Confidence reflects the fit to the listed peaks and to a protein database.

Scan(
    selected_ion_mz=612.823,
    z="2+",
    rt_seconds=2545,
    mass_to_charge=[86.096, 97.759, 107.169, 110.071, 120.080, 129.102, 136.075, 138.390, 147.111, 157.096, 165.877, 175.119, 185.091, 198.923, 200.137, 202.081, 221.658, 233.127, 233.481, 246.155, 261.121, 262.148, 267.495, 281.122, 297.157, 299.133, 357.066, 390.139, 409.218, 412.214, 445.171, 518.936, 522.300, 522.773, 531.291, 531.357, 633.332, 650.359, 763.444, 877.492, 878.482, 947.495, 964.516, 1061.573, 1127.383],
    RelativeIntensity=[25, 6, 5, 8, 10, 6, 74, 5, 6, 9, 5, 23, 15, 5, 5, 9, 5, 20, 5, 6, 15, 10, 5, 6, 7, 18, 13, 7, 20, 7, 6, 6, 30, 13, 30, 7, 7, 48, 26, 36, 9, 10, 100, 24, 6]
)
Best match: YPSNLQLFSR (prob. 99%)
Modifications: none
Elemental formula: C56H85N15O16
Monoisotopic mass: 1223.6299 Da
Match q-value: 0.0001
Protein match: Telomerase protein component 1 (TEP1, Q99973)
Location: 465-474
Residues whose order the peaks leave open: none
Interpreted peaks: 86.096 -> L/I immonium, 120.080 -> F immonium, 136.075 -> Y immonium, 157.096 -> int PS-CO, 175.119 -> y1, 185.091 -> int PS, 202.081 -> int SN, 233.127 -> a2, 261.121 -> b2, 262.148 -> y2, 281.122 -> int PSN-H2O, 299.133 -> int PSN, 409.218 -> y3, 445.171 -> b4-NH3, 522.300 -> y4, 522.773 -> y9-NH3^2+, 531.291 -> y9^2+, 633.332 -> y5-NH3, 650.359 -> y5, 763.444 -> y6, 877.492 -> y7, 947.495 -> y8-NH3, 964.516 -> y8, 1061.573 -> y9

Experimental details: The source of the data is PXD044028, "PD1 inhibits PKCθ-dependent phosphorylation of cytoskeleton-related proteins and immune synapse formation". The origin of the sample is Homo sapiens. The sample: material: primary CD4 T cells; extract: anti-PKCθ immunoprecipitation. Protease for the digest: trypsin.